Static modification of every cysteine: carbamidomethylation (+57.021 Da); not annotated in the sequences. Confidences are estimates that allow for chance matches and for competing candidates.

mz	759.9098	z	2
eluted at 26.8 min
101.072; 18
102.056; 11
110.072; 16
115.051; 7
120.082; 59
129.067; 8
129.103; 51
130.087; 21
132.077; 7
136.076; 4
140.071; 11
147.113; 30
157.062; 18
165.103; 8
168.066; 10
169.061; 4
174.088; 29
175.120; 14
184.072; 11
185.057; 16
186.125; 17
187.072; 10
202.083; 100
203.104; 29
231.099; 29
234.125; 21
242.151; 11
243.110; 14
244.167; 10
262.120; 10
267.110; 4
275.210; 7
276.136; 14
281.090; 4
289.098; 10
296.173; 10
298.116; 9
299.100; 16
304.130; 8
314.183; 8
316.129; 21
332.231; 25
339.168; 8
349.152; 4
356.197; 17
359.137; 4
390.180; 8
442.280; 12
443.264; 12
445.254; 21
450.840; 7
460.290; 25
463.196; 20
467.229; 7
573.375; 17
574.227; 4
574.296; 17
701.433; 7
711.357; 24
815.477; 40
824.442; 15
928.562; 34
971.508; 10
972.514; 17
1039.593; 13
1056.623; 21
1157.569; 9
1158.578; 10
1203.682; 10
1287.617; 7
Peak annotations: 147.113 is y1+ +K | 275.210 is y2+ +K | 332.231 is y3+ +G | 460.290 is y4+ +Q | 573.375 is y5+ +L | 701.433 is y6+ +Q | 815.477 is y7+ +N | 928.562 is y8+ +L | 1056.623 is y9+ +Q | 1203.682 is y10+ +F | 202.083 is b2+ +NS | 316.129 is b3+ +N | 463.196 is b4+ +F | 129.103 is y1-H2O+ | 130.087 is y1-NH3+ | 442.280 is y4-H2O+ | 443.264 is y4-NH3+ | 1039.593 is y9-NH3+ | 184.072 is b2-H2O+ | 185.057 is b2-NH3+ | 298.116 is b3-H2O+ | 299.100 is b3-NH3+ | 574.227 is b5-NH3+ | 174.088 is a2+ | 186.125 is int(GK) | 234.125 is int(NF-CO) | 242.151 is int(QL) | 243.110 is int(NQ) | 262.120 is int(NF) | 276.136 is int(FQ) | 314.183 is int(QGK) | 349.152 is int(SNF) | 356.197 is int(QLN) | 390.180 is int(NFQ) | 101.072 is Q immonium | 120.082 is F immonium
Best match: NSNFQLNQLQGKK [0.99]
Intensity explained: 66%; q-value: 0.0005; Order not fixed by the main ion series: N1-S2

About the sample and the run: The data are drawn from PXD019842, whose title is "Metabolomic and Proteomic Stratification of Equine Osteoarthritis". Sample source (organism): Equus caballus. The sample: material: synovial fluid; extract: native (no depletion). The peptides result from digestion with trypsin. Instrument of acquisition: Q Exactive.